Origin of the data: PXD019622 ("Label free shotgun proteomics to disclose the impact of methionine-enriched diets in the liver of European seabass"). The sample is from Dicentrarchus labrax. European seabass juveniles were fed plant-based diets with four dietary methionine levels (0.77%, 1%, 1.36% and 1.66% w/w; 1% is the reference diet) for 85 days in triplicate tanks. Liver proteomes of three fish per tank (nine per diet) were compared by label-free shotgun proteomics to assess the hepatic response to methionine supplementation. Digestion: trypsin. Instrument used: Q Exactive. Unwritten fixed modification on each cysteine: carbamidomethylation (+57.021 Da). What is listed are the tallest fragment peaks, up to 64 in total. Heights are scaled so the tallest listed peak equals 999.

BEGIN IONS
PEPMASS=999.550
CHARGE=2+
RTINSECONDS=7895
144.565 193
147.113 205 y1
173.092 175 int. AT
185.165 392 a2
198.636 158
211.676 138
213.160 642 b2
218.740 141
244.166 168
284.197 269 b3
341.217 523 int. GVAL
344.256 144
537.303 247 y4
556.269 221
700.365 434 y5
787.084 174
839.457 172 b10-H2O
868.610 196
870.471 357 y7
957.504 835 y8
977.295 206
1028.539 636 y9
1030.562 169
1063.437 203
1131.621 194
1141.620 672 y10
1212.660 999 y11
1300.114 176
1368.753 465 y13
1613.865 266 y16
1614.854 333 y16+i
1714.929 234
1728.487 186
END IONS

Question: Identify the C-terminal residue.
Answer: K = lysine.

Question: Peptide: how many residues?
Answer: Length: 20 residues.

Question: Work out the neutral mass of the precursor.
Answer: The calculation (m/z − 1.00728) × 2 returns 1997.085 Da.

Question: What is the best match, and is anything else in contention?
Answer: IVATGSTGVALASGIYNYLK, probability 0.99

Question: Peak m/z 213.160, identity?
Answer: The peak at m/z 213.160 is the ion b2, which here means the first 2 residues (IV), charge 1+.

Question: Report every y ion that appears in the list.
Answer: y1, y4, y5, y7, y8, y9, y10, y11, y13 and y16.